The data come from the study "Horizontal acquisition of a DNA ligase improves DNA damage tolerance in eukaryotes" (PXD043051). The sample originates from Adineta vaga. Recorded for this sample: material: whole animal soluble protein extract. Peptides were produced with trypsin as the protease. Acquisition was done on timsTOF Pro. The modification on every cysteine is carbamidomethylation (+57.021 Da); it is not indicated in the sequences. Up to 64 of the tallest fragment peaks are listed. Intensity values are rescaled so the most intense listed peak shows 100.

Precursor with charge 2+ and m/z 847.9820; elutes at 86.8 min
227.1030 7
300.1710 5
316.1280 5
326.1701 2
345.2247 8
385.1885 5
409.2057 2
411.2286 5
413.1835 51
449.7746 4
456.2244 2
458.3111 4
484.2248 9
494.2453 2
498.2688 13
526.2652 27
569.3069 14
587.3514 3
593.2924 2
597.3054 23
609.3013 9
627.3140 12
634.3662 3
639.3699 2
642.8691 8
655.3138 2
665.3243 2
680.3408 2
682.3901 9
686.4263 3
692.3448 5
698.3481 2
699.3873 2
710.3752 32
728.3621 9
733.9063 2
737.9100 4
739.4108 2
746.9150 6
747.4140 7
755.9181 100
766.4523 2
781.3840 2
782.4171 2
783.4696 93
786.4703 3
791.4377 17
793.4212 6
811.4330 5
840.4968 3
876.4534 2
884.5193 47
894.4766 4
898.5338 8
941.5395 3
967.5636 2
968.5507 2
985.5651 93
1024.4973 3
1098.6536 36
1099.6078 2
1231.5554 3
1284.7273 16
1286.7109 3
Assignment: IAPEWITTPVEILGR
Probability: 0.99
Alternative assignments: none in contention
Calculated monoisotopic mass: 1693.9403 Da
Precursor mass error: +5.4 ppm
Matched intensity: 86%
Bond coverage: 11 of 14
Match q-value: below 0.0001
Measured neutral mass: 1693.949 Da
Stretches of unproven order: P3-E4, L13-R15
Interpreted peaks: 227.1030 internal-PE; 300.1710 internal-WI; 316.1280 internal-EW; 326.1701 internal-PVE; 345.2247 y3; 411.2286 b4; 413.1835 internal-PEW; 458.3111 y4; 526.2652 internal-PEWI; 569.3069 a5; 587.3514 y5; 597.3054 b5; 627.3140 internal-PEWIT; 634.3662 y11-NH3²⁺; 642.8691 y11²⁺; 682.3901 a6; 686.4263 y6; 710.3752 b6; 728.3621 internal-PEWITT; 746.9150 y13-H2O²⁺; 747.4140 y13-NH3²⁺; 755.9181 y13²⁺; 766.4523 y7-NH3; 782.4171 y14-H2O²⁺; 783.4696 y7; 791.4377 y14²⁺; 793.4212 b7-H2O; 811.4330 b7; 884.5193 y8; 894.4766 b8-H2O; 967.5636 y9-H2O; 968.5507 y9-NH3; 985.5651 y9; 1098.6536 y10; 1284.7273 y11